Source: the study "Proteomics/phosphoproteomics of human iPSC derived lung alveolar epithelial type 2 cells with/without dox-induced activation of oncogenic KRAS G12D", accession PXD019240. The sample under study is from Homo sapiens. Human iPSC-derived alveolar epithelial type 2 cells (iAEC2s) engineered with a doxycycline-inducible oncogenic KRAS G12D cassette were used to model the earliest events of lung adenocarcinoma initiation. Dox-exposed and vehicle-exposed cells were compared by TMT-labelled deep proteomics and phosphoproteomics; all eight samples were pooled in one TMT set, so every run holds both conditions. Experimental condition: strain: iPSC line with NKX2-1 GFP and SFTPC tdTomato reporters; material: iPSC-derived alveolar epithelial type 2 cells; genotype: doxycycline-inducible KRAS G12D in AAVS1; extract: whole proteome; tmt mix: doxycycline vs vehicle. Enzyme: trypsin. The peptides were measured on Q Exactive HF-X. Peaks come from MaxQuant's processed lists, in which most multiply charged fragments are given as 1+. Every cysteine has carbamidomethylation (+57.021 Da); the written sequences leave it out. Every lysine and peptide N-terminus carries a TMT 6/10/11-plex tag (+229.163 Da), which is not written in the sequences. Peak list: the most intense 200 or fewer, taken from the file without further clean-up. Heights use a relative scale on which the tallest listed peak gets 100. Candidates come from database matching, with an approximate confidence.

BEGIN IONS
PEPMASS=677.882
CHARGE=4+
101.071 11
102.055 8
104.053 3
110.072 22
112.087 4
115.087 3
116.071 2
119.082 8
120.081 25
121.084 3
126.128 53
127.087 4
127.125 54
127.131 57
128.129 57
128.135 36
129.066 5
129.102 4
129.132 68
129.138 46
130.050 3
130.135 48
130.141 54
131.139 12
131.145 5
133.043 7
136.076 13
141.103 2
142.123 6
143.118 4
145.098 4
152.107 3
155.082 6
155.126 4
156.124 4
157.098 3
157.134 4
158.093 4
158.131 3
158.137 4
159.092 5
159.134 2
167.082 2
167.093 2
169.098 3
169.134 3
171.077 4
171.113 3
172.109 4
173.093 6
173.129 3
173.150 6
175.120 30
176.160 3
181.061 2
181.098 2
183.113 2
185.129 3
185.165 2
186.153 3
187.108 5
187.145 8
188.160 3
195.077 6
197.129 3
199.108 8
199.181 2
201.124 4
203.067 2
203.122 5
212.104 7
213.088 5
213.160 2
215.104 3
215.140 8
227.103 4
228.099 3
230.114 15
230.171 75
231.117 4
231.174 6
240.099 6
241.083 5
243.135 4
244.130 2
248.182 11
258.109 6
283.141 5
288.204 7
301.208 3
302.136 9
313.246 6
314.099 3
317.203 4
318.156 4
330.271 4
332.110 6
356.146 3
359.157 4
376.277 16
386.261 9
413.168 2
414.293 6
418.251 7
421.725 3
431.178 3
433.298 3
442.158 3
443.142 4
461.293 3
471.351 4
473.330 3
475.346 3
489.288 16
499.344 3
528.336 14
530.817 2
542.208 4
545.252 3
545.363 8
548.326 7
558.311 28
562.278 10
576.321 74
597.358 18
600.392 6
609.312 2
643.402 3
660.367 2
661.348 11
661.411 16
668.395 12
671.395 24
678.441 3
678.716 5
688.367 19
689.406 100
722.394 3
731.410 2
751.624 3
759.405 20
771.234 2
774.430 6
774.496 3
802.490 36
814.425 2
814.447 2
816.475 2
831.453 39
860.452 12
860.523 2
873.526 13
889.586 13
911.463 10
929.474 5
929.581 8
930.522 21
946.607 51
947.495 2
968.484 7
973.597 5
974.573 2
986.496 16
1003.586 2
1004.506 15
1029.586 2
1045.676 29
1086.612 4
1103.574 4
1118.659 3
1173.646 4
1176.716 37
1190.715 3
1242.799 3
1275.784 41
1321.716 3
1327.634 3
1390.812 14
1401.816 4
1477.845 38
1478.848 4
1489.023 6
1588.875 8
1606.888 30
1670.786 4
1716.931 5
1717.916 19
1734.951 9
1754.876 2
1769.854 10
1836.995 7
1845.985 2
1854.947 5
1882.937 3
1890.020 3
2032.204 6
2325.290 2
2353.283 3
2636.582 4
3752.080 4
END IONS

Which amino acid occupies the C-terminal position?
R = arginine.

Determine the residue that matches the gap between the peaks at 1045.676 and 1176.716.
The interval measures 131.040 and matches methionine (M), residue mass 131.040.

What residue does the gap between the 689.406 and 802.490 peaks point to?
A residue mass of 113.084, that of leucine or isoleucine (L/I), matches the observed gap of 113.084.

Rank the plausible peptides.
STASLLATQESDVMVGPFKLR
Estimated probability: 99%

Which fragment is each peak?
| m/z | ion |
|---|---|
| 175.120 | y1 |
| 288.204 | y2 |
| 889.586 | y5 |
| 946.607 | y6 |
| 1045.676 | y7 |
| 1176.716 | y8 |
| 1275.784 | y9 |
| 1390.812 | y10 |
| 1477.845 | y11 |
| 1606.888 | y12 |
| 1734.951 | y13 |
| 317.203 | b1 |
| 418.251 | b2 |
| 489.288 | b3 |
| 576.321 | b4 |
| 689.406 | b5 |
| 802.490 | b6 |
| 873.526 | b7 |
| 974.573 | b8 |
| 158.093 | y1-NH3 |
| 929.581 | y6-NH3 |
| 1588.875 | y12-H2O |
| 1716.931 | y13-H2O |
| 1717.916 | y13-NH3 |
| 1890.020 | y15-NH3 |
| 558.311 | b4-H2O |
| 671.395 | b5-H2O |
| 461.293 | a3 |
| 548.326 | a4 |
| 661.411 | a5 |
| 774.496 | a6 |
| 127.087 | internal-GP-CO |
| 129.102 | internal-VG-CO |
| 145.098 | internal-TA-CO |
| 155.082 | internal-GP |
| 157.098 | internal-VG |
| 157.134 | internal-LA-CO |
| 173.093 | internal-TA |
| 173.129 | internal-SL-CO |
| 183.113 | internal-SL-H2O |
| 185.129 | internal-LA |
| 187.108 | internal-DV-CO |
| 201.124 | internal-SL |
| 203.067 | internal-SD |
| 203.122 | internal-VM-CO |
| 212.104 | internal-TQ-H2O |
| 215.104 | internal-DV |
| 230.114 | internal-TQ |
| 231.117 | internal-VM |
| 240.099 | internal-QE-H2O |
| 258.109 | internal-QE |
| 302.136 | internal-SDV |
| 314.099 | internal-ESD-H2O |
| 332.110 | internal-ESD |
| 359.157 | internal-TQE |
| 431.178 | internal-ESDV |
| 471.351 | internal-KL |
| 101.071 | immonium Q |
| 102.055 | immonium E |
| 104.053 | immonium M |
| 112.087 | immonium R-NH3 |
| 120.081 | immonium F |
| 230.171 | intact tag |
| 126.128 | reporter |
| 127.125 | reporter |
| 127.131 | reporter |
| 128.129 | reporter |
| 128.135 | reporter |
| 129.132 | reporter |
| 129.138 | reporter |
| 130.135 | reporter |
| 130.141 | reporter |
| 131.139 | reporter |
| 131.145 | reporter |
| 121.084 | immonium F M+1 |
| 231.174 | intact tag M+1 |
| 1478.848 | y11 M+1 |

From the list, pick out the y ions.
y1, y2, y5, y6, y7, y8, y9, y10, y11, y12 and y13.

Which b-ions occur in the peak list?
b1, b2, b3, b4, b5, b6, b7 and b8.

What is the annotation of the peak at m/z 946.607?
m/z 946.607 represents y6, namely the last 6 residues (GPFKLR), charge 1+.

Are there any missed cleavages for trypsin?
1 missed, following K19.